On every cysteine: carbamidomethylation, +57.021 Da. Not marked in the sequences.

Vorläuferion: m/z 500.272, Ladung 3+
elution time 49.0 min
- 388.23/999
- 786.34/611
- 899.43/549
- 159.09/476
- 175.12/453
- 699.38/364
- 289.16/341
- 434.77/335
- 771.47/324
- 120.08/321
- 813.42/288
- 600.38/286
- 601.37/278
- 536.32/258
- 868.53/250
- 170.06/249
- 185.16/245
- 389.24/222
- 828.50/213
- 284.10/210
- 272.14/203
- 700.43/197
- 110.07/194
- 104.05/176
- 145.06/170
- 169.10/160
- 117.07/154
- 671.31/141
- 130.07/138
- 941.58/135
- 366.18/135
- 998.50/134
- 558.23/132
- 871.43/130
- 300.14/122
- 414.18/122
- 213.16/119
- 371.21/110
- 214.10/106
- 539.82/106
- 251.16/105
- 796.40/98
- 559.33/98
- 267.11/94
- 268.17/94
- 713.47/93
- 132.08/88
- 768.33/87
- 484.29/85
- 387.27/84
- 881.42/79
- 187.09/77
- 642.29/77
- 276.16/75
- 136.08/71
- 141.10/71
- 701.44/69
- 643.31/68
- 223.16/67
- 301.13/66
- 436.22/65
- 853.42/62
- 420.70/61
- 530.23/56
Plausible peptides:
#1 GSFEHIDLVLVNR, probability 99%
Modifications: none | Molecular formula: C67H107N19O20 | Calculated mass: 1497.7940 Da | Bonds covered: 10 of 12 | Taxon: Frankia alni | Precursor neutral mass: 1497.794 Da | Residues whose order the peaks leave open: G1-S2, F3-E4
Peaks accounted for: imm H (110.07) | a2 (117.07) | imm F (120.08) | b2 (145.06) | y1 (175.12) | int(LV-CO) (185.16) | int(LV) (213.16) | y4^2+ (251.16) | int(EH) (267.11) | y2-NH3 (272.14) | y2 (289.16) | int(HID) (366.18) | y3-NH3 (371.21) | y3 (388.23) | int(FEH) (414.18) | y4-NH3 (484.29) | a5 (530.23) | y9^2+ (539.82) | b5 (558.23) | y5 (600.38) | b6 (671.31) | y6 (713.47) | b7-H2O (768.33) | b7 (786.34) | y7 (828.50) | a8 (871.43) | b8-H2O (881.42) | b8 (899.43) | y8 (941.58) | b9 (998.50)
Further peaks fit a co-eluting peptide: MPAVVDLVR/2 at m/z 500.29, with b3 (300.14) | y3 (387.27) | y5 (601.37) | y7 (771.47) | y8 (868.53)

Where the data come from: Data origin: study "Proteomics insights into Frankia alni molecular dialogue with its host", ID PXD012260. Sample: Frankia alni ACN14a. Conditions of this sample: strain: ACN14a. enzyme=trypsin. MS instrument: Q Exactive.